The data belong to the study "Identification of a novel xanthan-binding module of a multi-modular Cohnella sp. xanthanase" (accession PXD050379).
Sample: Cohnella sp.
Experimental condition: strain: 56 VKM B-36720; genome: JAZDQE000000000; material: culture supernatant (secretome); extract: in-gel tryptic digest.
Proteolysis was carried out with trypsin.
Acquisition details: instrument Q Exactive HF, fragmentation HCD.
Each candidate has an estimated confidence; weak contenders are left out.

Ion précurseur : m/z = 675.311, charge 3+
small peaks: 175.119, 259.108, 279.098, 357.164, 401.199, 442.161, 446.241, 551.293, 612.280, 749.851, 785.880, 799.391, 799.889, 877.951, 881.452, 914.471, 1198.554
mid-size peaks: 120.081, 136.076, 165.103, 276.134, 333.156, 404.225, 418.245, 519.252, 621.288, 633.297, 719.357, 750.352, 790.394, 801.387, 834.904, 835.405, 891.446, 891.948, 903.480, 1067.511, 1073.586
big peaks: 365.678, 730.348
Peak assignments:
| m/z | ion |
|---|---|
| 175.119 | y1 |
| 519.252 | y5 |
| 621.288 | y12++ |
| 279.098 | b2 |
| 442.161 | b3 |
| 612.280 | y12-H2O++ |
| 136.076 | immonium Y |
Proposed peptide: YDYLLDPHTAC[Carbamidomethyl]GVAASDR
Chance of being right: 90%
Modifications: carbamidomethylation on C11
Intensity explained: 14%
Precursor neutral mass: 2022.911 Da